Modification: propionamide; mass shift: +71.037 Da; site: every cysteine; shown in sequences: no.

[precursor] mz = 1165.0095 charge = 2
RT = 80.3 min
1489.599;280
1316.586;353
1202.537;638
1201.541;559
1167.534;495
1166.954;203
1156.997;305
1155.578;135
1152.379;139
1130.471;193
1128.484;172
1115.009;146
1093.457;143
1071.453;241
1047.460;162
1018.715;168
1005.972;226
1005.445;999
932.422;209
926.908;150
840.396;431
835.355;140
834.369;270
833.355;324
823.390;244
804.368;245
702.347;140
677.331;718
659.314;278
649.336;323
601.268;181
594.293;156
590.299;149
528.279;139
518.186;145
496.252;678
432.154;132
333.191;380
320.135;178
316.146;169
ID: STMPFLYCNPGDVCYYASR
Confidence in the match: near certain
Molecular formula: C103H149N25O31S3; Precursor error: +1.3 ppm; Matched intensity: 56%; Bond coverage: 10 of 18; From protein: Collagen alpha-2(IV) chain (COL4A2, P08572); Position in protein: 1542-1560; Measured neutral mass: 2328.004 Da; Residues the ladder does not order: S1-M3, P4-L6, C8-N9, P10-G11, A17-R19
Ion assignments: 333.191 [y3 +ASR], 496.252 [y4 +Y], 659.314 [y5 +Y], 833.355 [y6 +C], 932.422 [y7 +V], 1047.460 [y8 +D], 1201.541 [y10 +PG], 601.268 [y10++], 1489.599 [y12 +CN], 1005.445 [y16++], 677.331 [b6], 840.396 [b7 +Y], 1128.484 [b9 +CN], 649.336 [a6], 1202.537 [y10 isotope]

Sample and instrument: Sample source (organism): Homo sapiens. The sample: material: cerebral cortex; clinical group: Alzheimer disease; extract: sarkosyl-insoluble fraction. Digestion enzyme: trypsin. The spectra were recorded on timsTOF Pro.